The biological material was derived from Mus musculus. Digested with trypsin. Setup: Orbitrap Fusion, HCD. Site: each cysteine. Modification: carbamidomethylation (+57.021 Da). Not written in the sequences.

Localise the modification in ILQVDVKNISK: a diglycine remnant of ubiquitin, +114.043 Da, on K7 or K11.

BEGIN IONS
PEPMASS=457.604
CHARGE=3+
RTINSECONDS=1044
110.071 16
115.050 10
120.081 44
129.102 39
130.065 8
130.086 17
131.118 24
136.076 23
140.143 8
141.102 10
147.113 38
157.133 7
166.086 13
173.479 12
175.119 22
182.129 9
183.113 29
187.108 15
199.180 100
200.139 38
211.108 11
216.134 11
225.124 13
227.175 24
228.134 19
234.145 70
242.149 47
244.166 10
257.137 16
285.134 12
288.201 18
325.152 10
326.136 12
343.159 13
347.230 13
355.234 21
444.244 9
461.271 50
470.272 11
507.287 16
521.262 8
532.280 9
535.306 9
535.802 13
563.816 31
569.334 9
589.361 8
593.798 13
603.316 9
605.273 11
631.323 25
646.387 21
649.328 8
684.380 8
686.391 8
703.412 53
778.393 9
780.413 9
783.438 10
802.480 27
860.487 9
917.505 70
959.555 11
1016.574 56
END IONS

Localized to K7: ILQVDVK[GG]NISK. Take y(1) at 147.113, y(2) at 234.145 and y(3) at 347.230: this evidence fits K7 and not K11.

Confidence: secure, 99%
Identified fragments: 129.102 y(1)-18; 130.086 y(1)-17; 147.113 y(1); 199.180 a(2); 200.139 QV-28 internal; 216.134 y(2)-18; 227.175 b(2); 228.134 QV internal; 234.145 y(2); 242.149 LQ internal; 343.159 QVD internal; 347.230 y(3); 355.234 b(3); 444.244 y(4)-17; 461.271 y(4); 470.272 K[GG]NI internal; 563.816 y(9)-18^2; 569.334 b(5); 703.412 y(5); 802.480 y(6); 917.505 y(7); 1016.574 y(8)